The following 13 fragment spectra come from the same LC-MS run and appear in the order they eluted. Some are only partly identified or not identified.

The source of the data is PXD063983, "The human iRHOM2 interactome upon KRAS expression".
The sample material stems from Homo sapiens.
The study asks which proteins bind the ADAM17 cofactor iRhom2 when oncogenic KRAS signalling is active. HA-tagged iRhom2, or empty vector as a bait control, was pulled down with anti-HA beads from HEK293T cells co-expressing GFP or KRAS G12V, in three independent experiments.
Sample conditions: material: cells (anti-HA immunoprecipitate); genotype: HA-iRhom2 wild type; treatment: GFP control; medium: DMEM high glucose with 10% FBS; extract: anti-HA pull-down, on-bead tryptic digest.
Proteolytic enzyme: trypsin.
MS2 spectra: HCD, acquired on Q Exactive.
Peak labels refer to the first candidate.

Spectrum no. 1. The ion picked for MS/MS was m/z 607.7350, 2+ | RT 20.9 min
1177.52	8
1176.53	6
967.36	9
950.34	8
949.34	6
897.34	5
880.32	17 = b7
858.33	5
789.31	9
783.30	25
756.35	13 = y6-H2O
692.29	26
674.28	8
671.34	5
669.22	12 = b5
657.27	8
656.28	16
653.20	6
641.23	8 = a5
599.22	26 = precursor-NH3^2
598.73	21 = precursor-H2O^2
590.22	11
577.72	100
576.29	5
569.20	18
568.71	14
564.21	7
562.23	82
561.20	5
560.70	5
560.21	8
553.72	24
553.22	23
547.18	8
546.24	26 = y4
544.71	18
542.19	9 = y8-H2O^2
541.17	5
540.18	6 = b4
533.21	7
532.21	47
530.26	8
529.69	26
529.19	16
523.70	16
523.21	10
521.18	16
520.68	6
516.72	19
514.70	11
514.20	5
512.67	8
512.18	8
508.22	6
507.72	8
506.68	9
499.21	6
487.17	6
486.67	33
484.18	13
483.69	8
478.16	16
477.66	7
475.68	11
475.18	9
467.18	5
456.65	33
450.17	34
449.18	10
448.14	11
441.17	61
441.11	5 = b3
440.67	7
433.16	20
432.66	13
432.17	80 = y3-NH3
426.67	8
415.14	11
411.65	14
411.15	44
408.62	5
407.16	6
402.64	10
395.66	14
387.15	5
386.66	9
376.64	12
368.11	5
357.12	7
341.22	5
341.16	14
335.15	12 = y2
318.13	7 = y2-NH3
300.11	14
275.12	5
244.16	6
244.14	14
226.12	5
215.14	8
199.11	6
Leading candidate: LEC(+57.02)VEPNC(+57.02)R with a calcium ion in place of two protons (+37.947 Da); the site is not settled (90%)
Observed mass: 1213.455 Da

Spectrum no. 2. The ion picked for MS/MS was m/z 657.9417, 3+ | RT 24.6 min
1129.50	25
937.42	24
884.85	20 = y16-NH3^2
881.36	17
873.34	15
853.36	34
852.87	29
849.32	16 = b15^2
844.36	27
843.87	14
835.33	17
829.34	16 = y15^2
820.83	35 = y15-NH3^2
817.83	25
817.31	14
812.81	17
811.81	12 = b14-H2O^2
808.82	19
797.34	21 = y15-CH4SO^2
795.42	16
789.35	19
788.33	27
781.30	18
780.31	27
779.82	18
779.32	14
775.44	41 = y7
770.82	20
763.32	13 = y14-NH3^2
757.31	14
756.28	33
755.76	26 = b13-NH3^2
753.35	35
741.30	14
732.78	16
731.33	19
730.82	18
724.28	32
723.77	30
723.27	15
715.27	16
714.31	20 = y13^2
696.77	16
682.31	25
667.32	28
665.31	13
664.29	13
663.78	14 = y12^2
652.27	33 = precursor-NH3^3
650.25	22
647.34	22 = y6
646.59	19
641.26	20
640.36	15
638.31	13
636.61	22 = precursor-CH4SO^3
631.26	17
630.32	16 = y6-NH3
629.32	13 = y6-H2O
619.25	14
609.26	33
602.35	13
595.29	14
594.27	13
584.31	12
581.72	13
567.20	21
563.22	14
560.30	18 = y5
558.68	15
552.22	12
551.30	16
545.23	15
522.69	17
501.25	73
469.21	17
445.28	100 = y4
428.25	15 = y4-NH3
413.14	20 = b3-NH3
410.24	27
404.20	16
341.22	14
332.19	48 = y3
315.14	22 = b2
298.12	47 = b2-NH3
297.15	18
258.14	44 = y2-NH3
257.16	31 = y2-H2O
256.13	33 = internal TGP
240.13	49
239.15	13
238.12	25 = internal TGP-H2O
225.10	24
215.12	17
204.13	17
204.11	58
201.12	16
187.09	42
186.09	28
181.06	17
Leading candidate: WQDDTGPPM(+15.99)DKSDLGQK with a calcium ion in place of two protons (+37.947 Da) (unlocalised) (85%)
Observed mass: 1970.803 Da

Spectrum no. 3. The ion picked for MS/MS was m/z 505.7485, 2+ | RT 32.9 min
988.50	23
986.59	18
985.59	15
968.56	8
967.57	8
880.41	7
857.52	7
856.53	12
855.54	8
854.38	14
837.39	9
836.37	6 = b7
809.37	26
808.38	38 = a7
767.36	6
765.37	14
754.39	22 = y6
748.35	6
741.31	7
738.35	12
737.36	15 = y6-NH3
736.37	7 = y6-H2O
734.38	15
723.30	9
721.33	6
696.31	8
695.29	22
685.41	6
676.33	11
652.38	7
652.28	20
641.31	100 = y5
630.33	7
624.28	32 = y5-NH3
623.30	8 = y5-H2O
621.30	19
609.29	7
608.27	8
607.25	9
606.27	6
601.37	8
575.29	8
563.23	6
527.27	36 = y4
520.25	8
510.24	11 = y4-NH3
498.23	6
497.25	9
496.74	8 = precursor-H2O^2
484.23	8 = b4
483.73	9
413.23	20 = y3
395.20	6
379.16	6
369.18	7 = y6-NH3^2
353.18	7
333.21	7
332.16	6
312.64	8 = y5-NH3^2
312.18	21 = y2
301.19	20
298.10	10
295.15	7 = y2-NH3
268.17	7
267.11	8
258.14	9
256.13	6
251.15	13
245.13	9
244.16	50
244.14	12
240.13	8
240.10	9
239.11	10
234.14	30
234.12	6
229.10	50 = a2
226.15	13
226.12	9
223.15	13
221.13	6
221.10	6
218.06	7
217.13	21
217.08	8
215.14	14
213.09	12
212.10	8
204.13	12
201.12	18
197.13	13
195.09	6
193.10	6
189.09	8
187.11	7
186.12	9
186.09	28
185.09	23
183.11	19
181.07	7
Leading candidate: C(+39.99)IINNTHR (75%)
Observed mass: 1009.482 Da

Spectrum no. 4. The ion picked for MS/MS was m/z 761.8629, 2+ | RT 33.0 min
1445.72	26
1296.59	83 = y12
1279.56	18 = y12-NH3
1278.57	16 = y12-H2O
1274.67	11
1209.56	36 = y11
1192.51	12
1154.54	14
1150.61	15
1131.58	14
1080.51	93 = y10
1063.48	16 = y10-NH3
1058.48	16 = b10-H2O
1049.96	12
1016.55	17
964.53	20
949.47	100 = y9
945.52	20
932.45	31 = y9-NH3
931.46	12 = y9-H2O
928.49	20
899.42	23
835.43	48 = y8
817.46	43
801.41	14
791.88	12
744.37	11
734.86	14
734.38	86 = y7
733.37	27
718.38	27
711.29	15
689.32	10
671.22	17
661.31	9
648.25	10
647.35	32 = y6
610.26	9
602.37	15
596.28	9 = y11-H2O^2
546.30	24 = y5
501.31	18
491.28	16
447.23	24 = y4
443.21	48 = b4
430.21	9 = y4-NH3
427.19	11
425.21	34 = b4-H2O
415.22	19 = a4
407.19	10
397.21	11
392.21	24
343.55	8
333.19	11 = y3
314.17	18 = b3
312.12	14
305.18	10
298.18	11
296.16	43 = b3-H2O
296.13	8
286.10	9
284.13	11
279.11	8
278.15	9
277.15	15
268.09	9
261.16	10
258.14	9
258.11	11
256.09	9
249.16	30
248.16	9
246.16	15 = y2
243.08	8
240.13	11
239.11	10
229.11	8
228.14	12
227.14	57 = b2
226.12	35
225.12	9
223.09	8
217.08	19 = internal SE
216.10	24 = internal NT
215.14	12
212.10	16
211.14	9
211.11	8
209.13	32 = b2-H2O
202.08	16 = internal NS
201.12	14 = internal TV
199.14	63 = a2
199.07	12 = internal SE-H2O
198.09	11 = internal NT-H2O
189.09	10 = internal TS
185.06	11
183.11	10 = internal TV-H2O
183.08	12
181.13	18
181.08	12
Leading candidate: (+26.02)-LSSEMNTSTVNSAR (85%)
Observed mass: 1521.711 Da
Order not fixed by the main ion series: L1-S2, A13-R14

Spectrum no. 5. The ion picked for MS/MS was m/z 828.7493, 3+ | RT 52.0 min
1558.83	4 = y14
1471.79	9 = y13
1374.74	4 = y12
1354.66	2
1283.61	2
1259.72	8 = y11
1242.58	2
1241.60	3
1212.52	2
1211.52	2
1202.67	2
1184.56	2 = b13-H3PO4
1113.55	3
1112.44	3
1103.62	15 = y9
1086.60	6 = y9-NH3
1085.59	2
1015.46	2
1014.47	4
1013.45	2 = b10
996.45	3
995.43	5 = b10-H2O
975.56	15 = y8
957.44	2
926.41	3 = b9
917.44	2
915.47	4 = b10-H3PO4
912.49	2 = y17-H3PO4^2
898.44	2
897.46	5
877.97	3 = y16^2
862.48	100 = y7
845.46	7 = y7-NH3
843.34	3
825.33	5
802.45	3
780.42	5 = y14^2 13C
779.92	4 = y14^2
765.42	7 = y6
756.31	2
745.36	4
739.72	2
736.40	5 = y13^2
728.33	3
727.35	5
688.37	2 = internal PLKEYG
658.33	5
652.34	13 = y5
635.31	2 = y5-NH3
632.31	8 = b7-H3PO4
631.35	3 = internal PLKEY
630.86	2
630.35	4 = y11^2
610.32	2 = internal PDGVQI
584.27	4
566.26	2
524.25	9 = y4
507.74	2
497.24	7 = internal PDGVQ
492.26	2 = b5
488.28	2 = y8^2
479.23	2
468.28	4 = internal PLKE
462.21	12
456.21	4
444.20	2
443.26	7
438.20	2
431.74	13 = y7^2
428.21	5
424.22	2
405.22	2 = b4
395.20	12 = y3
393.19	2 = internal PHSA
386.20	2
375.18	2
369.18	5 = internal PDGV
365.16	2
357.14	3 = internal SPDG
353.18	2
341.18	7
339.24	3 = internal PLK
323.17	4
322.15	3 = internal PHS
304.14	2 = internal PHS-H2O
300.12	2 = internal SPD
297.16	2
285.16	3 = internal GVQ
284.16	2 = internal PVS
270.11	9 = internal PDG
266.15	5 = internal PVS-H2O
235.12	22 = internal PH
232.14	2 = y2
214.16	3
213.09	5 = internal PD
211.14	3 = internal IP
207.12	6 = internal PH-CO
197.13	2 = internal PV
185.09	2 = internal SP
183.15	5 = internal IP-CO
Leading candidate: GIPHSAS(+79.97)PVSPDGVQIPLKEYGR (98%)
Observed mass: 2483.226 Da
Order not fixed by the main ion series: G1-H4, A6-S7, P8-V9, G13-V14, G22-R23

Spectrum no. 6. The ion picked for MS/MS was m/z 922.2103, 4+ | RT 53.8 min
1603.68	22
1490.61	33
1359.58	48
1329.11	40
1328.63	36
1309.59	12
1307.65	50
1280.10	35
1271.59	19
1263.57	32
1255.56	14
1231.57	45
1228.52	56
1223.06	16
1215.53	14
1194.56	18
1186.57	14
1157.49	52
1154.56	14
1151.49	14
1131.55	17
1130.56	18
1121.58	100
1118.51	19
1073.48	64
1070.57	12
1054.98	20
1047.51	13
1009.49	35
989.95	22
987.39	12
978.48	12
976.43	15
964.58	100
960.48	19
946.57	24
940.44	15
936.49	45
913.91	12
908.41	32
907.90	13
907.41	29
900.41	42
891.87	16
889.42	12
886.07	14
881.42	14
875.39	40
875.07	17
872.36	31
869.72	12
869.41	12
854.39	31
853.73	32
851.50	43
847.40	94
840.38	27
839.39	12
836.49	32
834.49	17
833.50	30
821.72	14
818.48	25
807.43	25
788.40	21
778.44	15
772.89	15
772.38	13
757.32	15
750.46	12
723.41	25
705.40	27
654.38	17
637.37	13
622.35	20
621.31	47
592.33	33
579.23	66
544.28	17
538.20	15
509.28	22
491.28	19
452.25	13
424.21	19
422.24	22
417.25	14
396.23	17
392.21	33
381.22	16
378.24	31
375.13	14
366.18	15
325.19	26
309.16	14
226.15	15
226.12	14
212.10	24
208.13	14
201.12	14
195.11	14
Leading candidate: unidentified
Observed mass: 3684.812 Da

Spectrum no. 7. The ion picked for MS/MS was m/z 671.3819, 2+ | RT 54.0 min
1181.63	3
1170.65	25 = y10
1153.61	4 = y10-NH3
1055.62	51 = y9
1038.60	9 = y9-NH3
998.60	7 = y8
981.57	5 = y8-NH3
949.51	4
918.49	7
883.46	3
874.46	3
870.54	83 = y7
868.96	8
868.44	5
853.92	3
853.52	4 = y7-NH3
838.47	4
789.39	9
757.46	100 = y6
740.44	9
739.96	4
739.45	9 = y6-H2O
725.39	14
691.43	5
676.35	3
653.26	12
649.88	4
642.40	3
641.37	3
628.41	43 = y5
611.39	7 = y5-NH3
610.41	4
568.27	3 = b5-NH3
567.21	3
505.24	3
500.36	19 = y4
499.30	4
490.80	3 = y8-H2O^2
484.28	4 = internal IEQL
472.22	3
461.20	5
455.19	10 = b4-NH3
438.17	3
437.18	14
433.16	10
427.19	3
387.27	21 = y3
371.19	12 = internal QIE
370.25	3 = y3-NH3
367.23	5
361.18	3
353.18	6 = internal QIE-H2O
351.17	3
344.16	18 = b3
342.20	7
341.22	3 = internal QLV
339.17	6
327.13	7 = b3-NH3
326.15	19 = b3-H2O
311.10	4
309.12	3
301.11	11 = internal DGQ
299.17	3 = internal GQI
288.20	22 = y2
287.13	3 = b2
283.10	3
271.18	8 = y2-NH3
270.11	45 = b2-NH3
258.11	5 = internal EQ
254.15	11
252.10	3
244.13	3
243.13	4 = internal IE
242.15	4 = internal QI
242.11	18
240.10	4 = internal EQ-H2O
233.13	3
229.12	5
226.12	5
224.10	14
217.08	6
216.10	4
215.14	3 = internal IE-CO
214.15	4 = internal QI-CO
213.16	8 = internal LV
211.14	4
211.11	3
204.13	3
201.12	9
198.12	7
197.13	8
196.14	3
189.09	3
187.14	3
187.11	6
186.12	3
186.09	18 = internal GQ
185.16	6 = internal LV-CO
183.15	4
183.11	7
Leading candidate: (+43.01)-KDGQIEQLVLR (65%) or K(+43.01)DGQIEQLVLR (25%)
Too few site-determining ions to place the modification firmly.
Observed mass: 1340.749 Da

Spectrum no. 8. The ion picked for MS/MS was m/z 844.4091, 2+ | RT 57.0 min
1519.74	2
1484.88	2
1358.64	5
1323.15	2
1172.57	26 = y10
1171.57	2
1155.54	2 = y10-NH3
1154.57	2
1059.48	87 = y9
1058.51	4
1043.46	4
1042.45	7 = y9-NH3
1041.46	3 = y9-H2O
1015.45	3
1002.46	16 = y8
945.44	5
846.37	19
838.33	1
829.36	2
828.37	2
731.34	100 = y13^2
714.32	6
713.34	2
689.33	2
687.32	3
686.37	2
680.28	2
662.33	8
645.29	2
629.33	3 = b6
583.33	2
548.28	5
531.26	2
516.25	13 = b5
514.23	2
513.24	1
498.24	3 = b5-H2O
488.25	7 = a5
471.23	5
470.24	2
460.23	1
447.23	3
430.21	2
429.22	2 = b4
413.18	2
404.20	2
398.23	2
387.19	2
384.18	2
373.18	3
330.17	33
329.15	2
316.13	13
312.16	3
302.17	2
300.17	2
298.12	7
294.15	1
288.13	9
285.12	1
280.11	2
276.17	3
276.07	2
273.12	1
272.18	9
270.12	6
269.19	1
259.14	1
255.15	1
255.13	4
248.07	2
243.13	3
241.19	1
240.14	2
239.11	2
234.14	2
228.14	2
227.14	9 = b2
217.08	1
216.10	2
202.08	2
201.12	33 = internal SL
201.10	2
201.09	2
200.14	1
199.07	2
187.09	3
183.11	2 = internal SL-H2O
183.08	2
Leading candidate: (+42.01)-AIAMSLGQDIPMDQR (35%)
Observed mass: 1686.804 Da

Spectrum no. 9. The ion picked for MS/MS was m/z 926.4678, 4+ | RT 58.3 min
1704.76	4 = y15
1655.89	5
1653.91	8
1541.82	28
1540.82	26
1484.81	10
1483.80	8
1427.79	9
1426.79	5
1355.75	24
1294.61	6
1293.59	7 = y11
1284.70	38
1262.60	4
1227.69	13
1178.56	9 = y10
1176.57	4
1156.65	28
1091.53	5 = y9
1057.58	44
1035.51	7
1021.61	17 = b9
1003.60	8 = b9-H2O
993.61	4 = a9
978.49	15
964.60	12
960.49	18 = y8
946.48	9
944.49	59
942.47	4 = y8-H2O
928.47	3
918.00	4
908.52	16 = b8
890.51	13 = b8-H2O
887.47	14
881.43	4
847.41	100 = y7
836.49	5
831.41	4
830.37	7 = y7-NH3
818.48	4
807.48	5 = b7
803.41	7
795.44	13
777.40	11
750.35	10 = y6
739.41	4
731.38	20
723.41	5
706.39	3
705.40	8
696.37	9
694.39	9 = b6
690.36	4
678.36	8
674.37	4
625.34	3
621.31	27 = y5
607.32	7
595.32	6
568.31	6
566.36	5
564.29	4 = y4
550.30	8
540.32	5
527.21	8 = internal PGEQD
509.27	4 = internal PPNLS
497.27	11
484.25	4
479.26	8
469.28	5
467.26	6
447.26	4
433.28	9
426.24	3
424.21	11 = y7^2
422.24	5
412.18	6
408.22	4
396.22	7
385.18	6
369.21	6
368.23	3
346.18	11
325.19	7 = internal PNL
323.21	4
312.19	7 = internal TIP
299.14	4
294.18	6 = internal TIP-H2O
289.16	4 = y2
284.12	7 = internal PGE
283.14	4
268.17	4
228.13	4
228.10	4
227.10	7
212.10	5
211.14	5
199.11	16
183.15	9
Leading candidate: K(+57.02)PPNLSITIPPPEKETQAPGEQDSMLPEGFQNR (20%) or (+57.02)-KPPNLSITIPPPEKETQAPGEQDSMLPEGFQNR (10%)
Too few site-determining ions to place the modification firmly.
Observed mass: 3701.842 Da

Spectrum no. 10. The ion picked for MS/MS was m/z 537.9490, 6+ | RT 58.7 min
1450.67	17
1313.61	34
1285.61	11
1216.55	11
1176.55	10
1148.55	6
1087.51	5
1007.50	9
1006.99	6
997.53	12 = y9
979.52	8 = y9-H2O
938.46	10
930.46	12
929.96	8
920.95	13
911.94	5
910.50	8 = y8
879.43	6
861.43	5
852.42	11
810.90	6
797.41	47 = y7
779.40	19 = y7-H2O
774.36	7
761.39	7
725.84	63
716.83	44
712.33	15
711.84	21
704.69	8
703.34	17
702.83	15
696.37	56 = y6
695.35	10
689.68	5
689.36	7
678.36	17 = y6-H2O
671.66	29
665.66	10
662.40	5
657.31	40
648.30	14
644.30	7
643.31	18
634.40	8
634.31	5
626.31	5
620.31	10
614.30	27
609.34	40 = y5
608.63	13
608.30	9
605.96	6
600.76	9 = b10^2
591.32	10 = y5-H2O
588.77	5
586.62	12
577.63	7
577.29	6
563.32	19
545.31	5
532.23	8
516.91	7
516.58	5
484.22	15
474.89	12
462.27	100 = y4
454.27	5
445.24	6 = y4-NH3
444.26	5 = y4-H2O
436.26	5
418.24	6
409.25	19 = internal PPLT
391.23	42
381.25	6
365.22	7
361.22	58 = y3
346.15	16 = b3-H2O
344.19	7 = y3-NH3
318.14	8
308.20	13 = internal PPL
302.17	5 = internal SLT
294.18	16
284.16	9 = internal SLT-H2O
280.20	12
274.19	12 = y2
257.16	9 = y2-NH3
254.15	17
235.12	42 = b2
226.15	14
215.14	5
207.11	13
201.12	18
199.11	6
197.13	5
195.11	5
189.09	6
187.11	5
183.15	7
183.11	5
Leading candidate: HPEEMDRPHAPHPPLTP(+15.99)GVLSLTSFTSVR isolated at M+1 (60%) or HPEEM(+15.99)DRPHAPHPPLTPGVLSLTSFTSVR isolated at M+1 (15%)
Too few site-determining ions to place the modification firmly.
Observed mass: 3221.650 Da (M+1 peak)

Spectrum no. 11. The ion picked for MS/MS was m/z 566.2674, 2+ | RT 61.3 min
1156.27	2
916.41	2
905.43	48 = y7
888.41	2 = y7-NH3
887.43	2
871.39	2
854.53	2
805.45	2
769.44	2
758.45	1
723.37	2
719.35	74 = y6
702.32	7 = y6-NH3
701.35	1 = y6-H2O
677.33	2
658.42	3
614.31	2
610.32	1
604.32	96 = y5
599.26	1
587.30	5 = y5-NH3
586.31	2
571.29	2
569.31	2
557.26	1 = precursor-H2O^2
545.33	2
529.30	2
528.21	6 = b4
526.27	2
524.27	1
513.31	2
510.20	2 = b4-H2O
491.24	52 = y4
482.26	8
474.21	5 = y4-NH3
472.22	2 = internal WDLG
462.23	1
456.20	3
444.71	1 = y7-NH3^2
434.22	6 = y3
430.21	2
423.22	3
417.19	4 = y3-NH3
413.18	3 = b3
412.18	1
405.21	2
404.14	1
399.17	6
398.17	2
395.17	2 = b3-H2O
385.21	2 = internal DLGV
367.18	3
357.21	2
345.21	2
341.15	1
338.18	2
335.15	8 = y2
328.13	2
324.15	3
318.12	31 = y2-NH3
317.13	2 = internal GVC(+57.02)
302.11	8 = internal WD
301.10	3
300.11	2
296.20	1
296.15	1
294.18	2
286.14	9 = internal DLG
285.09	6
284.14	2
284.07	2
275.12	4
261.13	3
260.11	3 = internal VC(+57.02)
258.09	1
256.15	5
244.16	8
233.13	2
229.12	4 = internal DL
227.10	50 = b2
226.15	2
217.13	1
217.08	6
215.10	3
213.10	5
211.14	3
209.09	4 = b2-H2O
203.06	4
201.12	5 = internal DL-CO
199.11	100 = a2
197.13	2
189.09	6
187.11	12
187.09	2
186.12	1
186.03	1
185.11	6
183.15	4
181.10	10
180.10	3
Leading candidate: (+26.02)-EAWDLGVC(+57.02)R (85%)
Observed mass: 1130.520 Da
Order not fixed by the main ion series: E1-A2, C8-R9

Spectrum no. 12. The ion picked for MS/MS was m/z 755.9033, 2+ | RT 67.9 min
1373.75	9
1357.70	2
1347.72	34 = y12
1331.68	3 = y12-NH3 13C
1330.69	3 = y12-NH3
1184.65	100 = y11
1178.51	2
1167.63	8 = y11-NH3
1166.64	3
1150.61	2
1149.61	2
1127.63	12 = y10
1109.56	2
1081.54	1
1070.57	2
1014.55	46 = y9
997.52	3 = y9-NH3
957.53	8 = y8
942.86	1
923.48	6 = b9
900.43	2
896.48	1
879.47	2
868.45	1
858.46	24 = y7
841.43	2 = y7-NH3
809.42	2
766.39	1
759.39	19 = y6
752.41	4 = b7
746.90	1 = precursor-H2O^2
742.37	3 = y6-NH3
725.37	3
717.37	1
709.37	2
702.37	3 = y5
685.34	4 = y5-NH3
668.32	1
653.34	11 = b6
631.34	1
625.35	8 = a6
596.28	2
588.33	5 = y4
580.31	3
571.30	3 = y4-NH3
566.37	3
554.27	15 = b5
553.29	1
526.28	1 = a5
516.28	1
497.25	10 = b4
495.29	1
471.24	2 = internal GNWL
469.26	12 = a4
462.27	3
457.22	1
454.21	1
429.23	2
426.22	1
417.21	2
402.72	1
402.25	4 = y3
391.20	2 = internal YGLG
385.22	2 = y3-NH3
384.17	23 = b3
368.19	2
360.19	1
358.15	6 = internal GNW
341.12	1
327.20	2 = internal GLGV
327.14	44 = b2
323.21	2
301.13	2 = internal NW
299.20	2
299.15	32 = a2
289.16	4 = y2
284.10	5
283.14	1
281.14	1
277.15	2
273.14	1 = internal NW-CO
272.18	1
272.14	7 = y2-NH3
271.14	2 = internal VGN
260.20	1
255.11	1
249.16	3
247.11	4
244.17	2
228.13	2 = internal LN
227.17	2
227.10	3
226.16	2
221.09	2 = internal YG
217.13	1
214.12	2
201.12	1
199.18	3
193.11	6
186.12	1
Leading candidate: (+26.02)-HYGLGVVGNWLNR (85%)
Observed mass: 1509.792 Da
Order not fixed by the main ion series: N12-R13

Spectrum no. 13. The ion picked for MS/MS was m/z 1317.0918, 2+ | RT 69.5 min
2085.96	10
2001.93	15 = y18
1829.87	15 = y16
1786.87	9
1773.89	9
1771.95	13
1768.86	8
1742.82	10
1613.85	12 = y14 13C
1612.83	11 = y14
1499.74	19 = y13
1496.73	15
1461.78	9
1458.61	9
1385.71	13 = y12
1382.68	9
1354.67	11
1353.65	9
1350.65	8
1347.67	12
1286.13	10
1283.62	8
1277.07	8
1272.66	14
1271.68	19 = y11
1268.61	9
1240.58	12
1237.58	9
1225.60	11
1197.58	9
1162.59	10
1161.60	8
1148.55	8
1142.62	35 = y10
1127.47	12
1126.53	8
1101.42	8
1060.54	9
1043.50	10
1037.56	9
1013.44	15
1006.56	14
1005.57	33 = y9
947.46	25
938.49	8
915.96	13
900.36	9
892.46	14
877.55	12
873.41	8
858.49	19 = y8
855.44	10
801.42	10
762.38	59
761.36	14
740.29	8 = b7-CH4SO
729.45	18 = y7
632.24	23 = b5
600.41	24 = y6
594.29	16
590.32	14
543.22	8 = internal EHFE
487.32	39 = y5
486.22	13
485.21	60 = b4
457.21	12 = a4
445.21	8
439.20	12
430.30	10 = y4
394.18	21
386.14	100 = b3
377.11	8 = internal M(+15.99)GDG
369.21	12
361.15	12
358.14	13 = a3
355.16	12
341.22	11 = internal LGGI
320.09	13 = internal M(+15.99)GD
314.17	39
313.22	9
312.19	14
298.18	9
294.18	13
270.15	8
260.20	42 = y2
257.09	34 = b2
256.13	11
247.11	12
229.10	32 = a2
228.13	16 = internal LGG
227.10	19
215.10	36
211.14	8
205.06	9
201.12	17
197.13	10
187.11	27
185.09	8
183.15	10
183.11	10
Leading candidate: C(+39.99)IEVM(+15.99)GDGC(+57.02)LNNEHFEELGGILK (75%)
Observed mass: 2632.169 Da